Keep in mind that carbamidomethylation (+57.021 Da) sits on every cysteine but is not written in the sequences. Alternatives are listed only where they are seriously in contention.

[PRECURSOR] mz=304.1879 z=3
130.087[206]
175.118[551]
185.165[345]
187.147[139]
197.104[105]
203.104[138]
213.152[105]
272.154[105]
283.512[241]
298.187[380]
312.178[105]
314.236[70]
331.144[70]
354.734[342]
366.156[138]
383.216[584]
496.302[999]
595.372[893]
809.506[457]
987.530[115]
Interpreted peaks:
ion	m/z
y1	175.118
y2	312.178
y3	383.216
y4	496.302
y5	595.372
y5 2+	298.187
y6 2+	354.734
y7	809.506
b2	203.104
Interpretation: TTIVIAHR, probability 99%
Modifications: none
Monoisotopic mass: 909.5396 Da
Mass error: +2.5 ppm
Order not shown by the fragments: none

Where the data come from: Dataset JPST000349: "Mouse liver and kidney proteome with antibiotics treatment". The analysed material came from Mus musculus. Sample details: material: liver. The proteins had been digested by trypsin. These spectra were measured on TripleTOF 5600.